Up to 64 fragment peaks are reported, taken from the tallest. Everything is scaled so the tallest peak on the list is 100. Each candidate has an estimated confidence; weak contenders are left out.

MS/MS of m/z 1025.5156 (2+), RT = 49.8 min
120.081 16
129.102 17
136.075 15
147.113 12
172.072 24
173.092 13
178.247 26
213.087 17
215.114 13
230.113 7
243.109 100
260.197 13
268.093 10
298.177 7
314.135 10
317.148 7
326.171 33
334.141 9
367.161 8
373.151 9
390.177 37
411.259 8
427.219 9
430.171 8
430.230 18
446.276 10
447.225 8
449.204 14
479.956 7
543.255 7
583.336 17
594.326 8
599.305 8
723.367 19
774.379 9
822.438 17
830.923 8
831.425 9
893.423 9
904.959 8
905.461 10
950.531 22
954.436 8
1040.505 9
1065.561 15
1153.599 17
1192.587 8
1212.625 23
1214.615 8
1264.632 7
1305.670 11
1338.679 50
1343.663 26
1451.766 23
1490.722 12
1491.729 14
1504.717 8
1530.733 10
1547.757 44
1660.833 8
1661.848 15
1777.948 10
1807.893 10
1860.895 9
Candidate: NGAFIGFMFDKVEGNYLK
Confidence: highly likely
Calculated mass: 2049.0030 Da
Mass error: +6.7 ppm
Bond coverage: 14 of 17
Observed mass: 2049.017 Da
Labelled peaks: 243.109 (b3) | 1547.757 (y13) | 390.177 (b4) | 1343.663 (y11) | 172.072 (b2) | 1212.625 (y10) | 950.531 (y8) | 723.367 (y6) | 822.438 (y7) | 129.102 (y1-18) | 120.081 (imm(F)) | 1065.561 (y9) | 1661.848 (y14 13C) | 136.075 (imm(Y)) | 1491.729 (y12 13C) | 260.197 (y2) | 215.114 (a3) | 1490.722 (y12) | 147.113 (y1) | 1530.733 (y13-17) | 1807.893 (y15) | 831.425 (y14^2 13C) | 373.151 (b4-17) | 774.379 (y13^2) | 830.923 (y14^2) | 594.326 (y5) | 1660.833 (y14) | 543.255 (b6-17)
Probable co-eluting peptide: TATPDIIGQLDDNIHWIK, 2+, precursor 1025.53. Ions: 173.092 (b2) | 446.276 (y3) | 583.336 (y4) | 599.305 (b6) | 1153.599 (y9) | 1338.679 (y11) | 1451.766 (y12)

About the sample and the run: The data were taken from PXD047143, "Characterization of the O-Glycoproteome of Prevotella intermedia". The sample comes from Prevotella intermedia ATCC 25611 = DSM 20706. Experimental condition: strain: ATCC 25611. Digestion: trypsin. Data acquired on Orbitrap Fusion Lumos.